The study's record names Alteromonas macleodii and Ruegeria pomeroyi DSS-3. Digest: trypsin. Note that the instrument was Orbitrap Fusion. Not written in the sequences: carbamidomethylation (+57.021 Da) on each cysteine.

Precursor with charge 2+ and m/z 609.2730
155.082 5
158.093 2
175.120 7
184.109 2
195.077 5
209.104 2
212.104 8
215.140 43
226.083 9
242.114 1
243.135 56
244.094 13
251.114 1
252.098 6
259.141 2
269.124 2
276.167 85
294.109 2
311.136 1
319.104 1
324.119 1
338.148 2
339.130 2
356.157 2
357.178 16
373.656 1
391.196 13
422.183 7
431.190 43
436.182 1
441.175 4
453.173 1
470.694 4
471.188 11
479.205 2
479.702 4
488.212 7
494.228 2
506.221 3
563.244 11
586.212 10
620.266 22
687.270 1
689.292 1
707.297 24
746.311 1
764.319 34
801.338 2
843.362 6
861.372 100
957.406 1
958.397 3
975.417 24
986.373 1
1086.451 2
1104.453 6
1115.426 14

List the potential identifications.
1. IENPGSGGDDTR	very strong

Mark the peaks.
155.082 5 internal PG
158.093 2 y1-NH3
175.120 7 y1
184.109 2 internal NP-CO
195.077 5 unassigned
209.104 2 unassigned
212.104 8 internal NP
215.140 43 a2
226.083 9 internal EN-H2O
242.114 1 internal PGS
243.135 56 b2
244.094 13 internal EN
251.114 1 unassigned
252.098 6 unassigned
259.141 2 y2-NH3
269.124 2 internal NPG
276.167 85 y2
294.109 2 unassigned
311.136 1 unassigned
319.104 1 unassigned
324.119 1 unassigned
338.148 2 unassigned
339.130 2 unassigned
356.157 2 internal NPGS
357.178 16 b3
373.656 1 y8-H2O^2
391.196 13 y3
422.183 7 y9-H2O^2
431.190 43 y9^2
436.182 1 unassigned
441.175 4 unassigned
453.173 1 unassigned
470.694 4 unassigned
471.188 11 internal PGSGGD
479.205 2 y10-H2O^2
479.702 4 y10-NH3^2
488.212 7 y10^2
494.228 2 b5-NH3
506.221 3 y4
563.244 11 y5
586.212 10 unassigned
620.266 22 y6
687.270 1 unassigned
689.292 1 y7-H2O
707.297 24 y7
746.311 1 y8-H2O
764.319 34 y8
801.338 2 unassigned
843.362 6 y9-H2O
861.372 100 y9
957.406 1 y10-H2O
958.397 3 y10-NH3
975.417 24 y10
986.373 1 unassigned
1086.451 2 y11-H2O
1104.453 6 y11
1115.426 14 unassigned

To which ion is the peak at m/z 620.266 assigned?
The ion observed at m/z 620.266 is y6. It represents the last 6 residues (GGDDTR), charge 1+.

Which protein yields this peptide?
CAIB/BAIF family protein (SPO2886, Q5LPG2, Ruegeria pomeroyi), residues 42 to 53.